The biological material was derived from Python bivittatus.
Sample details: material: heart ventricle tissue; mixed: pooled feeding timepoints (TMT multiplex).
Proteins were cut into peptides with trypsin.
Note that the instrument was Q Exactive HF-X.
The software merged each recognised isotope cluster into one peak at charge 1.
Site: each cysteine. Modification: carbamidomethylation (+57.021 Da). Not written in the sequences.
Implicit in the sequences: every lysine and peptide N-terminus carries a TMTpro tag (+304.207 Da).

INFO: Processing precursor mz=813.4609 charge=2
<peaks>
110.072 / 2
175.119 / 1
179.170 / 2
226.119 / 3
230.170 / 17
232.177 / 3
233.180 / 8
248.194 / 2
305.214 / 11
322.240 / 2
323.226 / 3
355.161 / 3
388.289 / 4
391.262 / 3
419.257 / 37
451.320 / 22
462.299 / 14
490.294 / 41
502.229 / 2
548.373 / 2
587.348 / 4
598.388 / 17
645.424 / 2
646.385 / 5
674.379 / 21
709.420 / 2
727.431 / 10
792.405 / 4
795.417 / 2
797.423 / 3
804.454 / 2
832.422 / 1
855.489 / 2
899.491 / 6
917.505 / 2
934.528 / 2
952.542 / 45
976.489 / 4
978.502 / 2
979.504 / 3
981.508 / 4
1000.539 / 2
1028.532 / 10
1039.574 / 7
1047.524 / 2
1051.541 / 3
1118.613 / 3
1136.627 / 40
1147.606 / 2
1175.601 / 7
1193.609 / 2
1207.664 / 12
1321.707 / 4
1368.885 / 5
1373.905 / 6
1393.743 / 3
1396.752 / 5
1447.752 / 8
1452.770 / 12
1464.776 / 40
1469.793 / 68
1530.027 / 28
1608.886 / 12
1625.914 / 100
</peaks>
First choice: NAPSPQEFK
P(correct): 0.99
Modified residues: only the fixed ones
Chemical formula: C61[13C]14H118N14[15N]4O21
Mass error: +0.2 ppm
Intensity explained: 62%
Bonds covered: 8 of 8
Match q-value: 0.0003
Measured neutral mass: 1624.907 Da
Labelled peaks: 226.12 internal PQ, 305.21 whole tag, 355.16 internal PQE, 391.26 a1, 419.26 b1, 451.32 y1, 462.30 a2, 490.29 b2, 502.23 internal PQEF, 587.35 b3, 598.39 y2, 646.39 a4, 674.38 b4, 709.42 y3-H2O, 727.43 y3, 804.45 precursor-H2O²⁺, 855.49 y4, 899.49 b6, 934.53 y5-H2O, 952.54 y5, 1000.54 a7, 1028.53 b7, 1039.57 y6, 1118.61 y7-H2O, 1136.63 y7, 1147.61 a8, 1175.60 b8, 1207.66 y8, 1625.91 precursor